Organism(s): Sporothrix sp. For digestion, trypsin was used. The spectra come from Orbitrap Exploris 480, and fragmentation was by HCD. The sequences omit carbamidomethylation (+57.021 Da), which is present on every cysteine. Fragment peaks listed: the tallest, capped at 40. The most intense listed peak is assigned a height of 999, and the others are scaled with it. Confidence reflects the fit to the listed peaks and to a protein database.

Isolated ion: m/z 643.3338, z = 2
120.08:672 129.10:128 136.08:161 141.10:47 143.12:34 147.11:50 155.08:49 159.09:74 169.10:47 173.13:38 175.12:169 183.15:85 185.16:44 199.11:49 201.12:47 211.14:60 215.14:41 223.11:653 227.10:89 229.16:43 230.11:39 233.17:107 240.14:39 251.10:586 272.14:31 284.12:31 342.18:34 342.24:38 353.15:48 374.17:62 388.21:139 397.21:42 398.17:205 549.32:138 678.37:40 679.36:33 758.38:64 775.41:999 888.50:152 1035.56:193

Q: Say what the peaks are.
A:
  175.12 y1
  549.32 y4
  775.41 y6
  388.21 y6 2+
  888.50 y7
  1035.56 y8
  251.10 b2
  398.17 b3
  272.14 y2-NH3
  758.38 y6-NH3
  223.11 a2
  183.15 int(LP-CO)
  199.11 int(PE-CO)
  211.14 int(LP)
  227.10 int(PE)
  374.17 int(PEF)
  120.08 Imm-F
  136.08 Imm-Y

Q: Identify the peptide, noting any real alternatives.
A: SYFLPEFLNR - 99%